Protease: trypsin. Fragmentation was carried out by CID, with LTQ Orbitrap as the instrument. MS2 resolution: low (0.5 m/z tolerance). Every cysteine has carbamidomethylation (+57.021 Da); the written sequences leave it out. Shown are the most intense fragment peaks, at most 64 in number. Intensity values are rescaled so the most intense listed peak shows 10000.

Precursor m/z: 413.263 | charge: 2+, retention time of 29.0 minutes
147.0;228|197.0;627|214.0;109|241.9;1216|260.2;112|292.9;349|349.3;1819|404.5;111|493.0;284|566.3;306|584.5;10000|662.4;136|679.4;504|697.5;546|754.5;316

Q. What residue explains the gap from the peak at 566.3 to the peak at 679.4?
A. The step is 113.1; leucine or isoleucine (L/I) has residue mass 113.1 and matches it.

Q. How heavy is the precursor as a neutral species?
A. With 1.00728 as the proton mass, (m/z − 1.00728) × 2 = 824.511 Da.

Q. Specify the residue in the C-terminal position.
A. Residue: lysine (K).

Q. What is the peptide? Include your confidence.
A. AGLPNLLK
Estimated confidence: 99%
Alternative assignments: nothing close

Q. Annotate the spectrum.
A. [(147.0, "y1"), (260.2, "y2"), (292.9, "y5(2+)"), (349.3, "y6(2+)"), (566.3, "b6"), (584.5, "y5"), (662.4, "b7-NH3"), (679.4, "b7"), (697.5, "y6"), (754.5, "y7")]

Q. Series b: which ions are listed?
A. b6 and b7.